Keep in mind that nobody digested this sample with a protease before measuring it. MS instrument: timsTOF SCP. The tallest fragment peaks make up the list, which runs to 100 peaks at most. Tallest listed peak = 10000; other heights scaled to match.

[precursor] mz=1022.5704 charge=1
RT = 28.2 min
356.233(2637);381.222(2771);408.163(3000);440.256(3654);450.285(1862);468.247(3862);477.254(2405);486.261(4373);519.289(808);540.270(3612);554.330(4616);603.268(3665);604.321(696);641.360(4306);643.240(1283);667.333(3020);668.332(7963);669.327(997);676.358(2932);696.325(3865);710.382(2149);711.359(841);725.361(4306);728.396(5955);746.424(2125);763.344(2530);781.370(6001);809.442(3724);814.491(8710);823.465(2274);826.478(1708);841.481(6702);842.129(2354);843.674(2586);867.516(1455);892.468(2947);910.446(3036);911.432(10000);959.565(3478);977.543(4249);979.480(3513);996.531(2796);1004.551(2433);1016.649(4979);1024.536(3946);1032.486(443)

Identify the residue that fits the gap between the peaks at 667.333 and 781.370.
The difference is 114.037, which corresponds to asparagine (N), residue mass 114.043.

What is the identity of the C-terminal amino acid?
Y = tyrosine.

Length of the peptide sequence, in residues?
9 amino acid residues.

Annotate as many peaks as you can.
356.233: b(3) | 486.261: int PTSSL | 554.330: b(5) | 641.360: b(6) | 667.333: y(6) | 710.382: b(7)-H2O | 711.359: b(7)-NH3 | 728.396: b(7) | 781.370: y(7) | 823.465: b(8)-H2O | 841.481: b(8) | 1004.551: precursor-H2O

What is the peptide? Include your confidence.
1. KINPTSSLY, 99%